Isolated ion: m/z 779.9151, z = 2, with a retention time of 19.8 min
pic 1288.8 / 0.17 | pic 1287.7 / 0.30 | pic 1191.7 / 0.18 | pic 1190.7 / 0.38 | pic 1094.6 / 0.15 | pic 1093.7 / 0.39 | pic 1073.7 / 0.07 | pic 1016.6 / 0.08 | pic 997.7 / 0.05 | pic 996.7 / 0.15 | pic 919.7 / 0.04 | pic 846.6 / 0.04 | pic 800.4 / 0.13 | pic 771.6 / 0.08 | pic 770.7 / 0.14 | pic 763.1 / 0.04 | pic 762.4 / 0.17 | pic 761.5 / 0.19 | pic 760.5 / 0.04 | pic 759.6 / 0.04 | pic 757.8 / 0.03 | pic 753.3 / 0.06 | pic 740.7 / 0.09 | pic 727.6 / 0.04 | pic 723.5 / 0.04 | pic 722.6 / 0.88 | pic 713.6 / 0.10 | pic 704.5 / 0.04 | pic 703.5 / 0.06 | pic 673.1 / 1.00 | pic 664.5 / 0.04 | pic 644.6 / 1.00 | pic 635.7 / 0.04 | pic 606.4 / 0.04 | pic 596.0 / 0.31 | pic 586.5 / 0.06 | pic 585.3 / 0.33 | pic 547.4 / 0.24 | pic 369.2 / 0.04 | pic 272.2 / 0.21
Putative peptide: DVGPPPPVSKPSEPR
ID confidence: 99%
Modifications: none
Monoisotopic mass: 1557.8151 Da
Mass error: +0.3 ppm
Explained intensity: 82%
Backbone bonds with an ion: 8 of 14
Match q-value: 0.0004
Source protein: Pyruvate dehydrogenase protein X component, mitochondrial (PDHX, O00330)
Position in protein: 146-160
Protein's organism: Homo sapiens
Neutral mass: 1557.816 Da
Residues whose order the peaks leave open: G3-P4, P7-V8, P11-R15
Explained peaks:
  644.6 y12^2 or b13^2
  673.1 y13^2
  722.6 y14^2
  1093.7 y10
  1190.7 y11
  585.3 y5
  596.0 y11^2
  1287.7 y12 or b13
  547.4 y10^2
  272.2 b3 or y2
  1191.7 y11 13C
  996.7 y9
  1094.6 y10 13C
  770.7 prec-H2O^2
  800.4 y7
  713.6 y14-H2O^2 or y6
  586.5 y5 13C
  997.7 y9 13C
  759.6 b8
  369.2 b4
  846.6 b9

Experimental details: The sample originates from Homo sapiens. Experimental condition: strain: HEK293T; material: cells; treatment: bait: MALAT1-targeting guide RNA; method: CARPID proximity labelling, LC-MS/MS. Protease for the digest: trypsin. Expect fragment mass errors of up to 0.5 m/z.